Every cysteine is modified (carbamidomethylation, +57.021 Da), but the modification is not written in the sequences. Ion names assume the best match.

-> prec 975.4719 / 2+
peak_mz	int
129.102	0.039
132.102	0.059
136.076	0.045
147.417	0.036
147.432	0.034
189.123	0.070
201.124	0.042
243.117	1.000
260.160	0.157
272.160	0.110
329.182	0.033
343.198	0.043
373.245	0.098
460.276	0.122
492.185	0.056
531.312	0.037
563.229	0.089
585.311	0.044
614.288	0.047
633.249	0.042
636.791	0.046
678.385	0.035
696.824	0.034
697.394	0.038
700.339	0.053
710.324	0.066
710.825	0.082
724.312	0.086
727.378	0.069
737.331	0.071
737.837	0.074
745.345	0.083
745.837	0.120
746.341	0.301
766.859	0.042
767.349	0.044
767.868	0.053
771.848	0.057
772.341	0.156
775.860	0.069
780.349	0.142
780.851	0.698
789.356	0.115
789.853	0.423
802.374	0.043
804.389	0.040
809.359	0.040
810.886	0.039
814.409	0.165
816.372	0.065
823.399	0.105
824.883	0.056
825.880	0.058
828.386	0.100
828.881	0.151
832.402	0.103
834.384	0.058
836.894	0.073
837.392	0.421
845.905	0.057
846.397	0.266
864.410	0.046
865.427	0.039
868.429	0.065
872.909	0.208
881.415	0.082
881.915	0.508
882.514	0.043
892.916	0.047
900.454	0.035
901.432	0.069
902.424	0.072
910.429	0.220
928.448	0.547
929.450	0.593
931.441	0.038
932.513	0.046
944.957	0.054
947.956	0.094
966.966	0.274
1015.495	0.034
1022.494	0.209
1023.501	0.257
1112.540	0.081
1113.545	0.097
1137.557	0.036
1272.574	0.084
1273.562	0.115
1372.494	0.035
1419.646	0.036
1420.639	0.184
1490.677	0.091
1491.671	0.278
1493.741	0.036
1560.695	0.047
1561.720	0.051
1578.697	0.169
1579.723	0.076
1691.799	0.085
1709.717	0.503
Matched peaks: 780.851 -> b14-NH3²⁺; 929.450 -> b8 iso1; 928.448 -> b8; 837.392 -> b15-NH3²⁺; 966.966 -> prec-NH3²⁺; 1023.501 -> y10 iso1; 910.429 -> b8-H2O; 1022.494 -> y10; 872.909 -> b16-NH3²⁺; 814.409 -> b7; 260.160 -> y3; 780.349 -> b14-H2O²⁺; 460.276 -> y5; 745.837 -> b13²⁺; 789.356 -> b14²⁺; 272.160 -> internal-ASL; 373.245 -> y4; 1113.545 -> b10 iso1; 1490.677 -> b13; 563.229 -> internal-PSCFA; 1272.574 -> b11; 710.825 -> b12²⁺ iso1; 881.415 -> b16²⁺; 1112.540 -> b10; 737.837 -> b13-NH3²⁺ iso1; 836.894 -> b15-H2O²⁺; 737.331 -> b13-NH3²⁺; 189.123 -> y2; 727.378 -> b6; 710.324 -> b12²⁺; 132.102 -> y1; 845.905 -> b15²⁺; 1560.695 -> b14-NH3; 614.288 -> b5; 636.791 -> b11²⁺; 343.198 -> internal-ASLA; 201.124 -> a2; 531.312 -> y6; 1419.646 -> b12; 900.454 -> a8; 678.385 -> y7; 329.182 -> internal-SLAG
Proposed sequence: LDDNRLSNPSCFASLAGL (prob. 0.99)
Mods: only the fixed ones | Mass error: -1.0 ppm | Bond coverage: 12 of 17 | Order not fixed by the main ion series: L1-R5, P9-S10

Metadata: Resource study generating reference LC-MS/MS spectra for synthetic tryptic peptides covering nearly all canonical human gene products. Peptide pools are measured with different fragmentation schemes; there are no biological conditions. Conditions of this sample: run type: standard. The fragments were produced by HCD. These are synthetic peptides, not a digest.